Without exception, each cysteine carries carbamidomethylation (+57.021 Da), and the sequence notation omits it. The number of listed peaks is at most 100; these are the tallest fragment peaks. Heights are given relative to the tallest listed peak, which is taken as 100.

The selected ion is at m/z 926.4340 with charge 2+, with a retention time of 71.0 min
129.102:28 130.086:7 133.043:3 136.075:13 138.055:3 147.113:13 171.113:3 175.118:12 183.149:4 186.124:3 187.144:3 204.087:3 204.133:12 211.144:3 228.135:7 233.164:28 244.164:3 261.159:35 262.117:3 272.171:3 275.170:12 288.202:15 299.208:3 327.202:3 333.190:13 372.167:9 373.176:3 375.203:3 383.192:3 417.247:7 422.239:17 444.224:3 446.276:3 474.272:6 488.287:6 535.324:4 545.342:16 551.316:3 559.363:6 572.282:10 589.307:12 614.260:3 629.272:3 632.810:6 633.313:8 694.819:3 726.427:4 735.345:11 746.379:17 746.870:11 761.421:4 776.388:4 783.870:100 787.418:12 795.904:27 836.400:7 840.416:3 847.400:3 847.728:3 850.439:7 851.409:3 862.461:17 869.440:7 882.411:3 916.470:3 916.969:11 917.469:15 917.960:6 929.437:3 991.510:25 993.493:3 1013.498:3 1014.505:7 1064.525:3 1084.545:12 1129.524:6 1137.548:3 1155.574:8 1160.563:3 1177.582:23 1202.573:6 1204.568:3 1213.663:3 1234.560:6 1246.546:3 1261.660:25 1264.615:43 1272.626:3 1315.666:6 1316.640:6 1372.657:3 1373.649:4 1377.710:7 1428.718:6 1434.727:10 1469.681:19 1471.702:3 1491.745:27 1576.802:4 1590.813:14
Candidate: GDIPPGCAAYGFVVDGTR
Probability: 90%
Competing matches: none found
PTMs: only the fixed ones; Chemical formula: C81H122N22O26S; Monoisotopic mass: 1850.8621 Da; Precursor mass error: -4.7 ppm; Explained intensity: 22%; Bonds covered: 9 of 17; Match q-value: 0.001; Measured neutral mass: 1850.853 Da; Residues whose order the peaks leave open: G1-D2, P5-C7, G11-D15, G16-T17
Interpreted peaks: y15 2+ (783.870) | y14 (1469.681) | imm Y (136.075) | y3 (333.190) | y10 (1084.545) | y1 (175.118) | y14 2+ (735.345) | y11 (1155.574) | y8 (850.439) | y7-NH3 (776.388) | y16 2+ (840.416) | y9 (1013.498) | imm C(cam) (133.043) | b4 (383.192)
Probably co-isolated: KFNAQPDQLCLIFAGK, 2+, precursor 925.48. Ions: y1 (147.113) | y2 (204.133) | y3 (275.170) | y4 (422.239) | y5 (535.324) | b5 (589.307) | y11 (1261.660) | b12 (1428.718)

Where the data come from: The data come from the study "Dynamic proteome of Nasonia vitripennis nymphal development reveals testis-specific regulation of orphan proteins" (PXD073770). The sample is from Nasonia vitripennis. Proteins were cut into peptides with trypsin. Source instrument: Q Exactive HF.